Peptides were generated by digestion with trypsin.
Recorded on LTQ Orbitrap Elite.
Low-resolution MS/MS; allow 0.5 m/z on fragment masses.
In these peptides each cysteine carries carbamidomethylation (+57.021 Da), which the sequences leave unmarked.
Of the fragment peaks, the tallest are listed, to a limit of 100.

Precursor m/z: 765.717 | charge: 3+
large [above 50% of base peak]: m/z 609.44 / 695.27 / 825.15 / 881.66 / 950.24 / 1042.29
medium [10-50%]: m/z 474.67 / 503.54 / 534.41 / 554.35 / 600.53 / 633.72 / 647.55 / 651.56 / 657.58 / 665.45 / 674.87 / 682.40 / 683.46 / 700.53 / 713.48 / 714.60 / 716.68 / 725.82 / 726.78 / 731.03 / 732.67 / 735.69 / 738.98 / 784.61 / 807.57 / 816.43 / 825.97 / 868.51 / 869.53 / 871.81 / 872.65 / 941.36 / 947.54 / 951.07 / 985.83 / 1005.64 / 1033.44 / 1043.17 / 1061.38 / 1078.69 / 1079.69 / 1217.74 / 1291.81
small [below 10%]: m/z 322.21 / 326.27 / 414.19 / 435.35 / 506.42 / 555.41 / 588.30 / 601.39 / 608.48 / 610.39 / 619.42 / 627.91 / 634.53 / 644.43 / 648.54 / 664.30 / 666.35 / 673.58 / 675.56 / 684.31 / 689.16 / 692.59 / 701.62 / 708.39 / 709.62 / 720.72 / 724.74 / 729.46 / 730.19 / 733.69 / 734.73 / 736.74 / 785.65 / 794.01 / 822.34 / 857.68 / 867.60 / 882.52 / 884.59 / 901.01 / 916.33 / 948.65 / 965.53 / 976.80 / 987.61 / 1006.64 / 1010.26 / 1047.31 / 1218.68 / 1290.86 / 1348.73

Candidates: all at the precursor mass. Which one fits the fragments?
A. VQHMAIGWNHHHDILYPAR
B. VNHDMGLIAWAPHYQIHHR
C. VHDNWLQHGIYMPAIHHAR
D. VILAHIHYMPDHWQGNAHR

(D)

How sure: 99%
Matched peaks: 326.27 b(3); 503.54 y(8)^2; 506.42 a(5); 534.41 b(5); 554.35 y(5); 555.41 y(5) iso1; 588.30 y(14)^3 or b(10)^2; 600.53 y(10)-18^2 or b(15)^3; 609.44 y(10)^2; 647.55 b(6); 648.54 b(6) iso1; 665.45 y(6)-17; 674.87 y(11)^2; 682.40 y(6); 683.46 y(6) iso1; 695.27 y(17)^3; 714.60 b(12)^2; 784.61 b(7); 785.65 b(7) iso1; 807.57 b(13)^2; 825.15 y(13)^2; 868.51 y(7); 869.53 y(7) iso1; 871.81 b(14)^2; 881.66 y(14)^2; 947.54 b(8); 948.65 b(8) iso1; 950.24 y(15)^2; 985.83 y(16)^2; 987.61 y(8)-18; 1005.64 y(8); 1006.64 y(8) iso1; 1042.29 y(17)^2; 1061.38 b(18)^2; 1078.69 b(9); 1079.69 b(9) iso1; 1217.74 y(10); 1218.68 y(10) iso1; 1290.86 b(11); 1348.73 y(11)